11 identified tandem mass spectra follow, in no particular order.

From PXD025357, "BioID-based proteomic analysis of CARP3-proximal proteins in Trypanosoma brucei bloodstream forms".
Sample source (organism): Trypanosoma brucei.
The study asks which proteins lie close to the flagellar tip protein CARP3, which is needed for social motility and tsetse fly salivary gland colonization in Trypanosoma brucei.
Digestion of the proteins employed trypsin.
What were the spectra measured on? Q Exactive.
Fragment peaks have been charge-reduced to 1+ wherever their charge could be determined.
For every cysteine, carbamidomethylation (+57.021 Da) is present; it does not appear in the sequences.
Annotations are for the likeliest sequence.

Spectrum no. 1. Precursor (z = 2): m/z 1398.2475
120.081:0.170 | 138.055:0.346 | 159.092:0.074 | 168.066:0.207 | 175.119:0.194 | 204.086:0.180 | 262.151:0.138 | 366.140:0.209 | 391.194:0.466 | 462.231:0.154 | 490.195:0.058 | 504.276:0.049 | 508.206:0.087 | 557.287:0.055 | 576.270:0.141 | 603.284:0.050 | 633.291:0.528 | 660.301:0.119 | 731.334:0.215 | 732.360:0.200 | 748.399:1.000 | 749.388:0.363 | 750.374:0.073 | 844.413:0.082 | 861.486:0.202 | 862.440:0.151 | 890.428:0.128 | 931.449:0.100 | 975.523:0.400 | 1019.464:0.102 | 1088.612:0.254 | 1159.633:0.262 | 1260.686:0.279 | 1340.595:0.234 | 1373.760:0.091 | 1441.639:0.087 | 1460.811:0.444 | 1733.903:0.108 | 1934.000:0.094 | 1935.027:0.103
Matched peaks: y1 = 175.12, y3 = 391.19, y4 = 504.28, y6 = 748.40, y7 = 861.49, y8 = 975.52, y9 = 1088.61, y10 = 1159.63, y11 = 1260.69, y12 = 1373.76, y13 = 1460.81, b5 = 508.21, b9 = 862.44, b20 = 1935.03, b5-H2O = 490.20, b6-H2O = 603.28, b7-H2O = 660.30, b8-H2O = 731.33, b9-H2O = 844.41, b10-H2O = 931.45, immonium F = 120.08
Best candidate: SAFSDLGALSLSSVSLTALNLPFISER [secure, 99%]
Modifications: none; Precursor neutral mass: 2794.480 Da

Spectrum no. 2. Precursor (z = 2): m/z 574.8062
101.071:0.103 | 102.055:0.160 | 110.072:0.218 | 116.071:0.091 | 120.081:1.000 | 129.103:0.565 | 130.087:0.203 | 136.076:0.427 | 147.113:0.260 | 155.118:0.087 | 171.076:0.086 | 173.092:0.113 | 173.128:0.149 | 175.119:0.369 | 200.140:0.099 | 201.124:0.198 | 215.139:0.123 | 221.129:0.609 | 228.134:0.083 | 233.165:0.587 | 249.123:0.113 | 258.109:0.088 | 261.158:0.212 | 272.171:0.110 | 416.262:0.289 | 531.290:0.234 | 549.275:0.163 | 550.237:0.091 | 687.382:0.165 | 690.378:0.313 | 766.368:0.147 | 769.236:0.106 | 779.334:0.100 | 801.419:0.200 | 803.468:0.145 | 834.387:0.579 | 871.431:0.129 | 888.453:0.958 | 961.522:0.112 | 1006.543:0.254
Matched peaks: y1 = 175.12, y4 = 416.26, y5 = 531.29, y7 = 687.38, y8 = 801.42, y9 = 888.45, b2 = 261.16, y9-NH3 = 871.43, a2 = 233.17, int. DAA = 258.11, immonium F = 120.08
Best candidate: LFSNGVDAAVR [secure, 99%]
Modifications: none; Precursor neutral mass: 1147.598 Da

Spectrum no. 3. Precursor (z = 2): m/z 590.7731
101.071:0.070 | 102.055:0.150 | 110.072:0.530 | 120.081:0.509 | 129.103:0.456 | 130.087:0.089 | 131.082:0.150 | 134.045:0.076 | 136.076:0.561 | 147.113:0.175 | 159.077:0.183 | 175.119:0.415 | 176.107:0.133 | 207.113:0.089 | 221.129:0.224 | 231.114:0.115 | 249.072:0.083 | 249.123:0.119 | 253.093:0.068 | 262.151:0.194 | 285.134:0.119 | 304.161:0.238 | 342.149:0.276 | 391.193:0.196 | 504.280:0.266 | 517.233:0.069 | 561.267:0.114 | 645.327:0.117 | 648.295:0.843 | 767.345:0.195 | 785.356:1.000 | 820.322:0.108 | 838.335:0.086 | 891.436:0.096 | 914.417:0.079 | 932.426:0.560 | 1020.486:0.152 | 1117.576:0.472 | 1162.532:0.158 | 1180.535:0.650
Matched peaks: y1 = 175.12, y2 = 304.16, y4 = 561.27, y5 = 648.30, y6 = 785.36, y7 = 932.43, y8++ = 517.23, b2 = 249.12, y6-H2O = 767.35, y7-H2O = 914.42, b2-H2O = 231.11, a2 = 221.13, parent = 1180.54, int. FH = 285.13, immonium Q = 101.07, immonium E = 102.06, immonium H = 110.07, immonium F = 120.08
Best candidate: FTFHSQEER [secure, 99%]
Modifications: none; Precursor neutral mass: 1179.532 Da

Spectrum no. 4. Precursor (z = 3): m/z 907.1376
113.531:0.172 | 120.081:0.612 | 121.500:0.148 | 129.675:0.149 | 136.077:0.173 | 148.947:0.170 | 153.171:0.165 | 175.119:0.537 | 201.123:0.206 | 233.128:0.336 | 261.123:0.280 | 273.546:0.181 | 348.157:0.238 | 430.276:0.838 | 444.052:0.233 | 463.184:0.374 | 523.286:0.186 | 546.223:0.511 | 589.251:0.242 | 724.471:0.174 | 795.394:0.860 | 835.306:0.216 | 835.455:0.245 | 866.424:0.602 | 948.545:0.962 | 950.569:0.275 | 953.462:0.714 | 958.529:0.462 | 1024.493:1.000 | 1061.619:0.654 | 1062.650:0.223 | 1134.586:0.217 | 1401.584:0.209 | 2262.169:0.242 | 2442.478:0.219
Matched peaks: y1 = 175.12, y4 = 430.28, y7 = 795.39, y8 = 866.42, y9 = 953.46, y10 = 1024.49, b10 = 948.55, b11 = 1061.62, int. PY-CO = 233.13, int. PY = 261.12, int. PNPIT = 523.29, immonium Y = 136.08
Best candidate: IPNPITAVAAIPYSDTAASASYDGVVR [probable, 90%]
Modifications: none; Precursor neutral mass: 2718.391 Da

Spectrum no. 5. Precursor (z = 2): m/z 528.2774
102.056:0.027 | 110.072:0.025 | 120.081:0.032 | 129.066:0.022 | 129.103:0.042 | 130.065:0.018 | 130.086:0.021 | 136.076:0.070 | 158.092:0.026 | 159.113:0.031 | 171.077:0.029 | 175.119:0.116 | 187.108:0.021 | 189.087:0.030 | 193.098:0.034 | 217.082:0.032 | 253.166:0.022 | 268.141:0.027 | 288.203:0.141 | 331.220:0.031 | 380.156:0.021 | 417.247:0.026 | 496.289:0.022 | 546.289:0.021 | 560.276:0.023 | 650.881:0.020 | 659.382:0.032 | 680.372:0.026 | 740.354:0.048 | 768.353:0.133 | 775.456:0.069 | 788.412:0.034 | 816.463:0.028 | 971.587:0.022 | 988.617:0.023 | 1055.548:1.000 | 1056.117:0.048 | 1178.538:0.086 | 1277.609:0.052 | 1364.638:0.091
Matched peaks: y1 = 175.12, y2 = 288.20, y3 = 417.25, y4 = 546.29, y6 = 788.41, b2 = 268.14, b6 = 768.35, y1-NH3 = 158.09, b3-NH3 = 380.16, a6 = 740.35, parent = 1055.55, immonium E = 102.06
Best candidate: [-17.0265]-QRELEELR [secure, 99%]
Modifications: cyclisation to pyroglutamate on the N-terminus; Precursor neutral mass: 1054.540 Da

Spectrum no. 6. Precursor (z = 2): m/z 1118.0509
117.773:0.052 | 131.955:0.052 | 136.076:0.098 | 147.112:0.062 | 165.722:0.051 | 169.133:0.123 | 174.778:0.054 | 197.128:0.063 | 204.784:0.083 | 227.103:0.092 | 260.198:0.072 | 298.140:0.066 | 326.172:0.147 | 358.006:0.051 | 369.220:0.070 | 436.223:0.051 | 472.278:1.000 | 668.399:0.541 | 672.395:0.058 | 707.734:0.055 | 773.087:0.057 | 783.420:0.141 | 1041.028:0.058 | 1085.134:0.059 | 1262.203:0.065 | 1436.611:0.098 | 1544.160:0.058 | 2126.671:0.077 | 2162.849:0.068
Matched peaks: y1 = 147.11, y2 = 260.20, y4 = 472.28, y6 = 668.40, y7 = 783.42, b2 = 197.13, b3 = 326.17, a2 = 169.13, int. PE = 227.10, int. PEA = 298.14
Best candidate: VPEAADNADEDIVIDPVPDLK [probable, 90%]
Modifications: none; Precursor neutral mass: 2234.087 Da

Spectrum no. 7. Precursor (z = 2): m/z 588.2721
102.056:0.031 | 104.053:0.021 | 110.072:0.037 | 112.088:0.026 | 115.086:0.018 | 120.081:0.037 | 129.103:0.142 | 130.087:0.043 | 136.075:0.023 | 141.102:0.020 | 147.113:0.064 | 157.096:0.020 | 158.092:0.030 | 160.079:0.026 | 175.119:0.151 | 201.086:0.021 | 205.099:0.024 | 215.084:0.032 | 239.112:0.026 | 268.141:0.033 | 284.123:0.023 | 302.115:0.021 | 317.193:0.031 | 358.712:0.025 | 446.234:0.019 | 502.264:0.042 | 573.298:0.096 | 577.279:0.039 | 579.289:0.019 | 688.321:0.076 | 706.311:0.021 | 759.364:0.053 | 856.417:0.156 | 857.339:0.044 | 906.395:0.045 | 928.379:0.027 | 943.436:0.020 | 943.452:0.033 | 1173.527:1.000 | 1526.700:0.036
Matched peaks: y1 = 175.12, y4 = 502.26, y5 = 573.30, y6 = 688.32, y7 = 759.36, y8 = 856.42, y9 = 943.45, y1-NH3 = 158.09, b2-H2O = 215.08, b3-H2O = 302.12, a2 = 205.10, int. PAD = 284.12, immonium E = 102.06, immonium M = 104.05, immonium R-NH3 = 112.09
Best candidate: MTSPADAPTER [secure, 99%]
Modifications: none; Precursor neutral mass: 1174.530 Da

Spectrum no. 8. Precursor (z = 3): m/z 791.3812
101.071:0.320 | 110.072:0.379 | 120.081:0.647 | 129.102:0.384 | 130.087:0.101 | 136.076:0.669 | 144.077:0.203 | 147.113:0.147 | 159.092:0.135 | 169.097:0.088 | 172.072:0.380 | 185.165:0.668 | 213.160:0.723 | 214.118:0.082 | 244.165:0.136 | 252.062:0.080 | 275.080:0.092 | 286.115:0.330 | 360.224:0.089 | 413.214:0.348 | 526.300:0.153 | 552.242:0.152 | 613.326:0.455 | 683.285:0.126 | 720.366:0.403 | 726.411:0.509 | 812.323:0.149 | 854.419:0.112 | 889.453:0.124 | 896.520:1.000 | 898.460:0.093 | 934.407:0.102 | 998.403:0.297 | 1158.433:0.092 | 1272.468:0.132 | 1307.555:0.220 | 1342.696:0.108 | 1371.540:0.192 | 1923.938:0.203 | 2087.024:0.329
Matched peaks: y1 = 147.11, y3 = 413.21, y4 = 526.30, y5 = 613.33, y6 = 726.41, y8 = 896.52, y12 = 1342.70, y17 = 1923.94, y18 = 2087.02, b2 = 172.07, b3 = 286.12, y1-H2O = 129.10, y1-NH3 = 130.09, y16-NH3++ = 889.45, a2 = 144.08, immonium Q = 101.07, immonium H = 110.07, immonium F = 120.08, immonium Y = 136.08
Best candidate: NGNYEVSHEGNFQGLLSLHEK [secure, 99%]
Modifications: none; Precursor neutral mass: 2371.122 Da

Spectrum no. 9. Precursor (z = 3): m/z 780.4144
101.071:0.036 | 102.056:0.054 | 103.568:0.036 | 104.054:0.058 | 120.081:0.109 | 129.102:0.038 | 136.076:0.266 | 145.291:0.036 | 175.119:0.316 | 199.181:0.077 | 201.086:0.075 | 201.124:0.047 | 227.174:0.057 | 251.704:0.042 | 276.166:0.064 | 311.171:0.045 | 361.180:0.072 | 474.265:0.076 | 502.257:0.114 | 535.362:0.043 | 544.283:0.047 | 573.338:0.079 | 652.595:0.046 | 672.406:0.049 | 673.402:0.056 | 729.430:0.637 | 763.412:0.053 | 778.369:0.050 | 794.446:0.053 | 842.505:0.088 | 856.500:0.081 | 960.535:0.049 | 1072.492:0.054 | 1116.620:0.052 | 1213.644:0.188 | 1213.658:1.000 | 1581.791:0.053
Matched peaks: y1 = 175.12, y3 = 361.18, y4 = 474.27, y5 = 573.34, y6 = 672.41, y7 = 729.43, y8 = 842.51, b2 = 227.17, b5 = 544.28, a2 = 199.18, int. PVN = 311.17, immonium E = 102.06, immonium M = 104.05
Best candidate: LIADMPVNTAAEAEALGVVLADR [probable, 90%]
Modifications: none; Precursor neutral mass: 2338.221 Da

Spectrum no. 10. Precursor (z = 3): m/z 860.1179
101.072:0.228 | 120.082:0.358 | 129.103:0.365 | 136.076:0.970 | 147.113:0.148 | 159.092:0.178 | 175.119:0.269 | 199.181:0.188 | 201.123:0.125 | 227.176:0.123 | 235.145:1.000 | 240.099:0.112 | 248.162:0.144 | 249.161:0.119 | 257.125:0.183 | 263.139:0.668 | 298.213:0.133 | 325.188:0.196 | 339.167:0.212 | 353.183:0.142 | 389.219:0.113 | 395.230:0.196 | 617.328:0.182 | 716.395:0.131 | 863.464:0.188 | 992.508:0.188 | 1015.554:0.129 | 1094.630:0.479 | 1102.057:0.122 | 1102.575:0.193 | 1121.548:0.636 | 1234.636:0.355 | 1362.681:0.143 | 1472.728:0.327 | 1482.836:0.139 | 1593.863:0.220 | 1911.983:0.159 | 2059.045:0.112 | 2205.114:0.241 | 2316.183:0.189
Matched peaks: y1 = 147.11, y2 = 248.16, y3 = 395.23, y10 = 1094.63, y13 = 1482.84, y15++ = 863.46, y16 = 1911.98, y17 = 2059.05, y19++ = 1102.06, y20 = 2316.18, b2 = 263.14, y1-H2O = 129.10, y14-NH3 = 1593.86, a2 = 235.15, int. LL-CO = 199.18, int. LL = 227.18, int. ALL = 298.21, int. PYK = 389.22, immonium Q = 101.07, immonium F = 120.08, immonium Y = 136.08, immonium W = 159.09
Best candidate: VYIGSFWDQPYKPGTFALLFTK [probable, 90%]
Modifications: none; Precursor neutral mass: 2577.332 Da

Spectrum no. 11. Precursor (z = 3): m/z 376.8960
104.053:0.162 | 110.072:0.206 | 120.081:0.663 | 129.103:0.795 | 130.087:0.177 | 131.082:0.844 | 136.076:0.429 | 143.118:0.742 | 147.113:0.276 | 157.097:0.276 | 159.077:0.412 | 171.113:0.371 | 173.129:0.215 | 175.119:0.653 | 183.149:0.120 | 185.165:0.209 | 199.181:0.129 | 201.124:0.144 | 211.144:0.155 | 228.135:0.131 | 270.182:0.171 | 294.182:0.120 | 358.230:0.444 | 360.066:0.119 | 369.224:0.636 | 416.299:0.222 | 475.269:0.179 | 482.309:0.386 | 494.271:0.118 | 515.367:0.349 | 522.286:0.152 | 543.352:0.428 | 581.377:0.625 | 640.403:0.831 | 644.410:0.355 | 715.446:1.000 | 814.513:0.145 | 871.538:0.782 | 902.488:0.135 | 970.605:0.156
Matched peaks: y1 = 175.12, y3 = 416.30, y4 = 515.37, y5 = 644.41, y6 = 715.45, y6++ = 358.23, y7 = 814.51, y8 = 871.54, y9 = 970.61, b2 = 159.08, a2 = 131.08, int. AVG = 228.14
Best candidate: SAVGVAEVLKR [secure, 99%]
Modifications: none; Precursor neutral mass: 1127.666 Da